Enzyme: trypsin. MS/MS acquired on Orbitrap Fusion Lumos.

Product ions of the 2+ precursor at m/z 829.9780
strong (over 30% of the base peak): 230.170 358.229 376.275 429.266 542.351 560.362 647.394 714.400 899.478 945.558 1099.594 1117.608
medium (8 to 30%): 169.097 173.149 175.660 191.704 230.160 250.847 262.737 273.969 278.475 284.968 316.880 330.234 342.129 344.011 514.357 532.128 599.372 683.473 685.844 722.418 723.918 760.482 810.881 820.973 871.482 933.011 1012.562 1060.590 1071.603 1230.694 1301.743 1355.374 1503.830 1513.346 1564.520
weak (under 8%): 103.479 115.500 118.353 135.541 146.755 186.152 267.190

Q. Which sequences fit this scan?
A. {"[TMT6plex]-QALGDGGALSPSK[TMT6plex]": 0.99}

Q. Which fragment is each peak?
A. 230.170: cleaved tag, 330.234: a1, 358.229: b1, 376.275: y1, 429.266: b2, 514.357: a3, 542.351: b3, 560.362: y3, 599.372: b4, 647.394: y4, 714.400: b5, 760.482: y5, 820.973: precursor-H2O 2+, 871.482: a8, 899.478: b8, 945.558: y8, 1012.562: b9, 1060.590: y9, 1071.603: a10, 1099.594: b10, 1117.608: y10, 1230.694: y11, 1301.743: y12

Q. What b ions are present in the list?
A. b1, b2, b3, b4, b5, b8, b9 and b10.